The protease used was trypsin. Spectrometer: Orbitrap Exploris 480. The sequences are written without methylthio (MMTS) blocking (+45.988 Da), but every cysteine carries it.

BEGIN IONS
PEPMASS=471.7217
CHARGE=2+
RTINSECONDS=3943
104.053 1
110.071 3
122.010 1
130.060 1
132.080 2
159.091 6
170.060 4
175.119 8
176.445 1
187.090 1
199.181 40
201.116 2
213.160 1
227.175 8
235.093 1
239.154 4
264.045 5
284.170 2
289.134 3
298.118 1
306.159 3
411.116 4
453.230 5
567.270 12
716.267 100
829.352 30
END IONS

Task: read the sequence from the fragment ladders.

For precursor m/z 471.7217 and charge 2+: neutral mass 941.429 Da.

y ions, from the C-terminus, starting at water plus a proton (19.018):
y1 175.119: +156.101 = R
y2 306.159: +131.040 = M
y3 453.230: +147.071 = F
y4 567.270: +114.040 = N
y5 716.267: +148.997 = C(+45.99)
y6 829.352: +113.085 = L/I
Going from the last y ion to the whole peptide (MH+): 113.08 = L/I

Peptide matched to the spectrum: LLCNFMR, computed mass 941.429 Da. Note that the steps do not separate L from I.

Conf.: 0.99
Annotation:
y1	175.119
y2	306.159
y3	453.230
y4	567.270
y5	716.267
y6	829.352
b2	227.175
y2-NH3	289.134
a2	199.181
internal CN	264.045
internal CNF	411.116
imm. M	104.053